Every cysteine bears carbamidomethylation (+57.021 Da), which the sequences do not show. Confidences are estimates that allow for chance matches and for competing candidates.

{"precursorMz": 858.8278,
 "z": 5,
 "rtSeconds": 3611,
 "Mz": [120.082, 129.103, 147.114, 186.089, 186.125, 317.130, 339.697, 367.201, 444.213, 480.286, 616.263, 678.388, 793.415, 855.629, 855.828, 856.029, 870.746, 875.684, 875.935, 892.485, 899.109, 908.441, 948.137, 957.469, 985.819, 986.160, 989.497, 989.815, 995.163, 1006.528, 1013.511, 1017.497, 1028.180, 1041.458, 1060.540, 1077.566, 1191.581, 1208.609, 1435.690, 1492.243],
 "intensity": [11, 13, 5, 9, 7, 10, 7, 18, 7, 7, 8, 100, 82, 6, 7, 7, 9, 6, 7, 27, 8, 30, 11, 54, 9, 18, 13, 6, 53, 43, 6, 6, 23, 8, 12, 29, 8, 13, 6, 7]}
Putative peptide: ADKEGDYYVLNGSKMWISSAEHAGLFLVMANVDPTIGYK, 0.90
PTMs: none
Formula: C194H293N47O59S2
Theoretical neutral mass: 4289.0813 Da
Mass error: +5.0 ppm
Protein's organism: Homo sapiens
Residues whose order the peaks leave open: A1-E4, G5-D6, Y7-V9, L10-G24, P34-T35, G37-Y38
Identified fragments:
678.39 → y6
793.42 → y7
957.47 → b26^3+
995.16 → b27^3+
1006.53 → y9
908.44 → b25^3+
1077.57 → y10
892.49 → y8
1028.18 → b28^3+
367.20 → y3
1208.61 → y11
129.10 → y1-18
989.50 → y9-17
1060.54 → y10-17
120.08 → immonium F
317.13 → int(MAN)
186.09 → int(AN)
870.75 → b24^3+
1191.58 → y11-17
1041.46 → b9
616.26 → b6
444.21 → b4
339.70 → y6^2+
480.29 → y4
1492.24 → b27^2+
1435.69 → b26^2+
147.11 → y1

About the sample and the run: The sample was obtained from Homo sapiens. The proteins had been digested by trypsin. Fragmentation | HCD.